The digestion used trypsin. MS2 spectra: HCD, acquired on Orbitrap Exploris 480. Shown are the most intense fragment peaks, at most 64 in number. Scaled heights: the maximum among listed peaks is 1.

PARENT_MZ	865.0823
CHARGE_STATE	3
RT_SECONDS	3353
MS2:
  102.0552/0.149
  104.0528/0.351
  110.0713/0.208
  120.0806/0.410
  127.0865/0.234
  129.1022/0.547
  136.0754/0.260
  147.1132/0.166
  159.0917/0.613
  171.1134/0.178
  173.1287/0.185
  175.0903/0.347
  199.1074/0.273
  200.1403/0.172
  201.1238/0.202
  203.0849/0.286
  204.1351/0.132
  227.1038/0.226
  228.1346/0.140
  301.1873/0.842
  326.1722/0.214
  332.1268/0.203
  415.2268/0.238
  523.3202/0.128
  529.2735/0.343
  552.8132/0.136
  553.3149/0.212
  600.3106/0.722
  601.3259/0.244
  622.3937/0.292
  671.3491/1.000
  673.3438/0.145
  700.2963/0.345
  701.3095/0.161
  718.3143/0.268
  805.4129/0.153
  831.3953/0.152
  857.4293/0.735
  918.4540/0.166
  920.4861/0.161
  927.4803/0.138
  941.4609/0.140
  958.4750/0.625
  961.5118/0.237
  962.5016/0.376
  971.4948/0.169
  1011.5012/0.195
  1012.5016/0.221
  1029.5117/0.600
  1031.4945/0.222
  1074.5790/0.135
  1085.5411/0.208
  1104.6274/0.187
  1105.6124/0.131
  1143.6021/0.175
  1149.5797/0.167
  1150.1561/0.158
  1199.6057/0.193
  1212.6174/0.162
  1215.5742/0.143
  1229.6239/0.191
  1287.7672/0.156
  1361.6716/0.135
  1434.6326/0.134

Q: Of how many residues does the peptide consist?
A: Its length is 25 residues.

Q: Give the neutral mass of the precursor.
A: In daltons, 2592.225, from (m/z − 1.00728) × 3.

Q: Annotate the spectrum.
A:
mz,ion
102.06,imm E
104.05,imm M
129.10,y1-H2O
147.11,y1
159.09,imm W
173.13,TV-CO internal
175.09,a2
201.12,TV internal
203.08,b2
204.14,y2
301.19,y3
332.13,b3
415.23,y4
529.27,y5
600.31,y6
671.35,y7
700.30,b7-H2O
718.31,b7
831.40,b8
857.43,y8
958.48,y9
1011.50,y10-H2O
1012.50,y10-H2O iso1
1029.51,y10
1212.62,y12-NH3
1229.62,y12

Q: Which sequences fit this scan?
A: AMEEGTVLSDSLMSIATWAANNPGK
Probability: 0.99

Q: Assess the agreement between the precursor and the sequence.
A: Taking 865.0806 as the calculated m/z, the error equals +2.0 ppm.

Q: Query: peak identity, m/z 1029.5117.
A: For m/z 1029.5117, the assignment is y10: the last 10 residues (ATWAANNPGK), charge 1+.